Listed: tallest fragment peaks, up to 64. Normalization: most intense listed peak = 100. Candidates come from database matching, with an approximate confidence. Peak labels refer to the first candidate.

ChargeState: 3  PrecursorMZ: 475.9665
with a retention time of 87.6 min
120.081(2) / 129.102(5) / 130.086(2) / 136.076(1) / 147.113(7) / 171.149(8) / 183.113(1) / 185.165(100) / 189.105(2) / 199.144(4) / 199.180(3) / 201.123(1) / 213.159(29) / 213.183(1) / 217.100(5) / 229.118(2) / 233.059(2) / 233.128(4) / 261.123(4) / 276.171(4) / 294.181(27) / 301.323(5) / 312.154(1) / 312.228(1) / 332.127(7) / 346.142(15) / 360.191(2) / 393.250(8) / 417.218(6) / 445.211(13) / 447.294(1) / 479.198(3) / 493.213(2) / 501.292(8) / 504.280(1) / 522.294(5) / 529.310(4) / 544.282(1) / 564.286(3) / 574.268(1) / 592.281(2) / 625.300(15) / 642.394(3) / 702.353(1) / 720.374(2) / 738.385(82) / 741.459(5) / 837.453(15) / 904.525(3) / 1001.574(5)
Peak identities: 147.113 [y1 +K]; 529.310 [y4 +PRE]; 642.394 [y5 +L]; 741.459 [y6 +V]; 904.525 [y7 +Y]; 1001.574 [y8 +P]; 501.292 [y8++]; 199.144 [b2 +VV]; 312.228 [b3 +L]; 129.102 [y1-H2O]; 130.086 [y1-NH3]; 171.149 [a2]; 136.076 [immonium Y]
Potential peptides: {"VVLIPYVLPREK": "highly likely"}
Chemical formula: C69H116N16O16 | Theoretical neutral mass: 1424.8755 Da | Explained intensity: 13% | Backbone bonds with an ion: 8 of 11 | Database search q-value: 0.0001 | Species: Mus musculus | Neutral mass: 1424.878 Da | Order not shown by the fragments: P9-E11
Likely interfering peptide: LVLCEVFK, 2+, precursor 475.77. Ions: 213.159 [b2]; 294.181 [y2]; 393.250 [y3]; 522.294 [y4]; 625.300 [y5]; 738.385 [y6]; 837.453 [y7]

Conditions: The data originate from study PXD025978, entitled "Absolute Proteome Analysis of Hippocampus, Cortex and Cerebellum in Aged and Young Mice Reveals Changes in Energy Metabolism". organism=Mus musculus. Proteolysis: trypsin. MS2 spectra: HCD, acquired on Q Exactive HF.